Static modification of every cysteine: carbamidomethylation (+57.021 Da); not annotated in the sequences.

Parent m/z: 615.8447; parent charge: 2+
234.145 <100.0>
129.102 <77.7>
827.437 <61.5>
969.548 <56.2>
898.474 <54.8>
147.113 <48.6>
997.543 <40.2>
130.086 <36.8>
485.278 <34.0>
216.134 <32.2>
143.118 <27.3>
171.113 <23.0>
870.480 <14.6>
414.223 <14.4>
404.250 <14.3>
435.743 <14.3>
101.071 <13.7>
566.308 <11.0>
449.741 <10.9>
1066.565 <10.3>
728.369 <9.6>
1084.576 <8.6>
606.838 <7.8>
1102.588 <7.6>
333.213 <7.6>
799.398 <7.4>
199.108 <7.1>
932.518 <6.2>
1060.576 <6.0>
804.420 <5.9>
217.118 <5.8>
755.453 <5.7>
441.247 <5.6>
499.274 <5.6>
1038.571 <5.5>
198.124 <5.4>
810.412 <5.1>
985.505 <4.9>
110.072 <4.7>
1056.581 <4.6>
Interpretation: VAQKREDAVSK (99%)
Modifications: none; Elemental formula: C51H91N17O18; Calculated mass: 1229.6728 Da; Precursor mass error: +1.7 ppm; Explained intensity: 86%; Backbone bonds with an ion: 8 of 10; Source protein: Translocon-associated protein subunit gamma (Ssr3, Q9DCF9); Organism: Mus musculus; Neutral mass: 1229.675 Da; Residues the ladder does not order: R5-D7
Fragment ions:
  101.071 imm(Q)
  129.102 y1-H2O
  130.086 y1-NH3
  143.118 a2
  147.113 y1
  171.113 b2
  216.134 y2-H2O
  217.118 y2-NH3
  234.145 y2
  333.213 y3
  404.250 y4
  414.223 b7^2+
  449.741 b8^2+
  499.274 b9^2+
  566.308 y10^2+
  606.838 precursor-H2O^2+
  804.420 y7
  810.412 b7-NH3
  827.437 b7
  870.480 a8
  898.474 b8
  932.518 y8
  969.548 a9
  997.543 b9
  1056.581 a10
  1060.576 y9
  1066.565 b10-H2O
  1084.576 b10

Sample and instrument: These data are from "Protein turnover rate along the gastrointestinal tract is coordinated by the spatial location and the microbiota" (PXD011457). Biological source: Mus musculus. Conditions of this sample: fraction: SAX fraction pH 11. The peptides come from proteins digested with trypsin. The spectra were recorded with HCD fragmentation.